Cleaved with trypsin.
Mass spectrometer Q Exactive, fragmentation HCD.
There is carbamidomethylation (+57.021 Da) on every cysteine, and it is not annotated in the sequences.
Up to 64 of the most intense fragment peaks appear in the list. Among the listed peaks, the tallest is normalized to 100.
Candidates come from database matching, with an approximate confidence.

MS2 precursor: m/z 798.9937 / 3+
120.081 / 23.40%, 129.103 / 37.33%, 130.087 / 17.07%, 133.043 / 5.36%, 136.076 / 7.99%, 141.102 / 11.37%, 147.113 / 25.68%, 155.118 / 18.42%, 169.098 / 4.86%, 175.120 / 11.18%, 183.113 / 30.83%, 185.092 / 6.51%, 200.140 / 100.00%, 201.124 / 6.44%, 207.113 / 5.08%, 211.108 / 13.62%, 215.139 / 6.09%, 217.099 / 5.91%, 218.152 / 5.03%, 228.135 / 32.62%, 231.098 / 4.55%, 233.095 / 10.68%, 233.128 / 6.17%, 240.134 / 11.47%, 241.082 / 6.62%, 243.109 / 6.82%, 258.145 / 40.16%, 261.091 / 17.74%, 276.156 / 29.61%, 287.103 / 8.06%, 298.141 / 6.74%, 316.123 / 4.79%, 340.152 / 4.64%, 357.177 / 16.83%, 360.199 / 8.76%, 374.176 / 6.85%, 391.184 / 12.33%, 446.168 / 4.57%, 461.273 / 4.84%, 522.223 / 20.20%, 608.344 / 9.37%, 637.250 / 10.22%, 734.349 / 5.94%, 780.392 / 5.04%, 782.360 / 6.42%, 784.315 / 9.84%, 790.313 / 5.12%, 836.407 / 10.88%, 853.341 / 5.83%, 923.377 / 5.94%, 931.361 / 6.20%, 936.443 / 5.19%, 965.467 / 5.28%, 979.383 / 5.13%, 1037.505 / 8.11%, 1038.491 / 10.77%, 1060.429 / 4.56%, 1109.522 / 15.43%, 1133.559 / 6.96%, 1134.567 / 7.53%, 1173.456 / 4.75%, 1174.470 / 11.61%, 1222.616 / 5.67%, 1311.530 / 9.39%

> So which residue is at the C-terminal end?
Lysine, symbol K.

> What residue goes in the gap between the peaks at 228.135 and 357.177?
For a gap of 129.042, the match is glutamate (E), with residue mass 129.043.

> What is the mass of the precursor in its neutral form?
From (m/z − 1.00728) × 3 we get 2393.959 Da.

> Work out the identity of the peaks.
{"147.113": "y1 +K", "276.156": "y2 +E", "391.184": "y3 +D", "522.223": "y4 +M", "637.250": "y5 +D", "784.315": "y6 +F", "1060.429": "y8 +EF", "1174.470": "y9 +N", "1311.530": "y10 +H", "228.135": "b2 +NL", "357.177": "b3 +E", "129.103": "y1-H2O", "130.087": "y1-NH3", "258.145": "y2-H2O", "211.108": "b2-NH3", "340.152": "b3-NH3", "200.140": "a2", "120.081": "immonium F"}

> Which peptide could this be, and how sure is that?
NLEEGM(+15.99)GAEHHNEFFDMDEK
Match probability: 0.99
Other possibilities: none